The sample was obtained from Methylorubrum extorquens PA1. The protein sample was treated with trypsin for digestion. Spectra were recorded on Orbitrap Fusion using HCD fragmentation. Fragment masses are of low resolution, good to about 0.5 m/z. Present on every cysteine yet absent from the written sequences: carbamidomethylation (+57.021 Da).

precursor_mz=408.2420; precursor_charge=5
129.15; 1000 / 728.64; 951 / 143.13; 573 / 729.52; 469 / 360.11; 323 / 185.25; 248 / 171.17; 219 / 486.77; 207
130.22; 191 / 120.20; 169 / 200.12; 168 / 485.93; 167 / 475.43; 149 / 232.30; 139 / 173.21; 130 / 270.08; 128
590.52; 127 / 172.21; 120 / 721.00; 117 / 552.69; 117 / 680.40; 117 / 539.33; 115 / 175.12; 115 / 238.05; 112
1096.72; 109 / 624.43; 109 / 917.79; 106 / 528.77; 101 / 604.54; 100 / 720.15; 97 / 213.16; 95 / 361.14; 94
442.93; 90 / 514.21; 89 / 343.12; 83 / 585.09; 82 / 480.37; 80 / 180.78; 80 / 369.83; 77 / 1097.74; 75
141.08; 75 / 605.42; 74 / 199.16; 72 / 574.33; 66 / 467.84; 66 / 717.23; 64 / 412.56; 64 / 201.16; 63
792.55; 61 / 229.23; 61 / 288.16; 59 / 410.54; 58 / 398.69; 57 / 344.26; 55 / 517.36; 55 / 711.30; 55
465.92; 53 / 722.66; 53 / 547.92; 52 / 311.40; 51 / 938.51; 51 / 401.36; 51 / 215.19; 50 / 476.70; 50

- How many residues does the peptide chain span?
  19 amino acid residues.

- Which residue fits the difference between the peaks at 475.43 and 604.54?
  They sit 129.11 apart, and that matches glutamate (E) (residue mass 129.04).

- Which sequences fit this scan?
  1. AVVLAKPGRIDLSLEDKGR [99%]

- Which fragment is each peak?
  143.13: a2, 171.17: b2, 175.12: y1, 180.78: y3^2, 215.19: y2-17, 232.30: y2, 270.08: b3, 360.11: y3, 361.14: y3 iso1, 475.43: y4, 528.77: y14^3, 552.69: y15^3 or b11-17^2, 604.54: y5, 728.64: y13^2, 792.55: y14^2

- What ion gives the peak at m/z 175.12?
  Ion y1 is the peak at m/z 175.12: the last residue (R), charge 1+.

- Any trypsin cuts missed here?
  Yes, 2; the enzyme did not cut after R9 and K17.

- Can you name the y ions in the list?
  y1, y2, y3, y4, y5, y13 and y14.

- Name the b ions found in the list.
  b2 and b3.